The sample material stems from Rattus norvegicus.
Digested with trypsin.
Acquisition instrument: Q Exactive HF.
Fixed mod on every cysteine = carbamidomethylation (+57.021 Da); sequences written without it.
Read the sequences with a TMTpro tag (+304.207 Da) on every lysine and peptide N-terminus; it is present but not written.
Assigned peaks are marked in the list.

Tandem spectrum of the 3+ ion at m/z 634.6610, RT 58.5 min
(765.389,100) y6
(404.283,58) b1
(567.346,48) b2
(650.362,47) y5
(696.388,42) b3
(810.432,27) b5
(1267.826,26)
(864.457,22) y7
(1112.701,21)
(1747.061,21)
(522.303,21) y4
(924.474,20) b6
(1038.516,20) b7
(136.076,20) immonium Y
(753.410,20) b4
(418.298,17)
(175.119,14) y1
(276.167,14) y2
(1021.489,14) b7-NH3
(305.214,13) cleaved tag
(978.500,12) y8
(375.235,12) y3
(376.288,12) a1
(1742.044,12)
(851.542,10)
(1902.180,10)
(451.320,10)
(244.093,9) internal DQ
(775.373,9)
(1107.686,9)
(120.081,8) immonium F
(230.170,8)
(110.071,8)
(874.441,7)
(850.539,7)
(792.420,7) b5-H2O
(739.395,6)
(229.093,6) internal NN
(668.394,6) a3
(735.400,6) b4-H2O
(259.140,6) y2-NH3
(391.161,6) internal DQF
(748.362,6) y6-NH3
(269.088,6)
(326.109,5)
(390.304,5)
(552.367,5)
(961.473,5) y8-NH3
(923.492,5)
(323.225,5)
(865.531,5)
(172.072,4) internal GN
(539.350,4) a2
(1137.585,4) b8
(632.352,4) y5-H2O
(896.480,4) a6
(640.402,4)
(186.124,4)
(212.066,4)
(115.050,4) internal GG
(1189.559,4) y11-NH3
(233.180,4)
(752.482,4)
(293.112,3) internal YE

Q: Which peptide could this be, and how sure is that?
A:
1) VYEGGNNVDQFVTR 99%

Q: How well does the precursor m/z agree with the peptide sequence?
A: Theoretical m/z = 634.6607, thus error = +0.4 ppm.

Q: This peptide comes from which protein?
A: N-terminal EF-hand calcium-binding protein 2 (Necab2, F1LQY6), residues 157 to 170.

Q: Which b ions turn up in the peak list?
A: b1, b2, b3, b4, b5, b6, b7 and b8.

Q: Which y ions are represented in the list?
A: y1, y2, y3, y4, y5, y6, y7 and y8.